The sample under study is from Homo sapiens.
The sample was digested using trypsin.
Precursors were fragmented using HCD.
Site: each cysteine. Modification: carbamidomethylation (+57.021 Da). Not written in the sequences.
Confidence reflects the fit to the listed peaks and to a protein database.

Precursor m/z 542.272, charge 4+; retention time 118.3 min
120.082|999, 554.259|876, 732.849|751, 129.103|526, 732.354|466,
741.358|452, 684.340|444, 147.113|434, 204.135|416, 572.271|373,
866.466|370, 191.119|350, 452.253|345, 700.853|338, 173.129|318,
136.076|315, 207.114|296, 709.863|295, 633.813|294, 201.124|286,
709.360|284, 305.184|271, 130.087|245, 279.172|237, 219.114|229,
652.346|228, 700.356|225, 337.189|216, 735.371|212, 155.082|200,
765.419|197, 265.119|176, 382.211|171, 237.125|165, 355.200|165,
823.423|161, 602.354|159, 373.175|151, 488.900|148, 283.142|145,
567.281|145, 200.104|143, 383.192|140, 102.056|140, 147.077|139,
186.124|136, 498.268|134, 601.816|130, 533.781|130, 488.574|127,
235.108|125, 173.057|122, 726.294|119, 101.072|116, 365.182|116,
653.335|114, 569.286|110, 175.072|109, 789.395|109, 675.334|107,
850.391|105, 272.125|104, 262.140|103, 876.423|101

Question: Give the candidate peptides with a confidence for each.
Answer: QATVGDINTERPGM(+15.99)LDFTGK
Posterior probability: 99%

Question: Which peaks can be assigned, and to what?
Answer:
147.11  y1+ +K
204.14  y2+ +G
305.18  y3+ +T
452.25  y4+ +F
567.28  y5+ +D
633.81  y11++
684.34  y12++ +T
741.36  y13++ +N
200.10  b2+ +QA
572.27  b6+
129.10  y1-H2O+
130.09  y1-NH3+
186.12  y2-H2O+
601.82  y11-CH4SO++
675.33  y12-H2O++
709.36  y13-CH4SO++
732.35  y13-H2O++
732.85  y13-NH3++
789.40  y14-NH3++
283.14  b3-H2O+
382.21  b4-H2O+
383.19  b4-NH3+
554.26  b6-H2O+
101.07  a1+
155.08  internal PG
173.06  internal GD
173.13  internal TV-CO
201.12  internal TV
272.13  internal VGD
373.18  internal TVGD
102.06  Imm-E
120.08  Imm-F
709.86  y13-CH4SO++ 13C

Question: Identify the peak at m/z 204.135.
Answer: You are looking at y2+ at m/z 204.135, which corresponds to the last 2 residues (GK), charge 1+.

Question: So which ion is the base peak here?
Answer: Assignment for m/z 120.082: Imm-F, i.e. the immonium ion of phenylalanine.

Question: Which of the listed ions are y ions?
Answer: y1, y2, y3, y4, y5, y11, y12 and y13.